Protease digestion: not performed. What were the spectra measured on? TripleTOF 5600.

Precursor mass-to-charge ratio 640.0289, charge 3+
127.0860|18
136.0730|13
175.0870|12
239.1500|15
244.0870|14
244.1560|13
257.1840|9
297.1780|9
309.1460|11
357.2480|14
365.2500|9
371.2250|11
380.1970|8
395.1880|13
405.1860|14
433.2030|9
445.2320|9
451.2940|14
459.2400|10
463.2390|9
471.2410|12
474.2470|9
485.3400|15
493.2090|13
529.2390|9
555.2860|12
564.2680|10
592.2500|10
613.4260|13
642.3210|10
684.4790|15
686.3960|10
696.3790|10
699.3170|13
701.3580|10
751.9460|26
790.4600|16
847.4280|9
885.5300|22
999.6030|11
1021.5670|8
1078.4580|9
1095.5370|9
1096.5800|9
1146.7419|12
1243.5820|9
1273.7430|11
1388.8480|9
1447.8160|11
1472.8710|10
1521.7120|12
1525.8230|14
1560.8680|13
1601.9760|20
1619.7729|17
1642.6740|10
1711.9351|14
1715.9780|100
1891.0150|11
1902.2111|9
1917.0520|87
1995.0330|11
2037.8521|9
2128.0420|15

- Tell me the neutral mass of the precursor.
  Applying (m/z − 1.00728) × 3 yields 1917.065 Da.

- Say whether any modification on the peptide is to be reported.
  No, none to report.

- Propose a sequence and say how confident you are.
    AMNVNEIFMAIAKKLPK 0.99

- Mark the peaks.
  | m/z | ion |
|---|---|
| 175.0870 | a2 |
| 244.1560 | y2 |
| 357.2480 | y3 |
| 463.2390 | internal IFMA |
| 485.3400 | y4 |
| 613.4260 | y5 |
| 684.4790 | y6 |
| 686.3960 | y12-NH3^2+ |
| 751.9460 | y13^2+ |
| 999.6030 | y9 |
| 1146.7419 | y10 |
| 1388.8480 | y12 |
| 1601.9760 | y14 |
| 1715.9780 | y15 |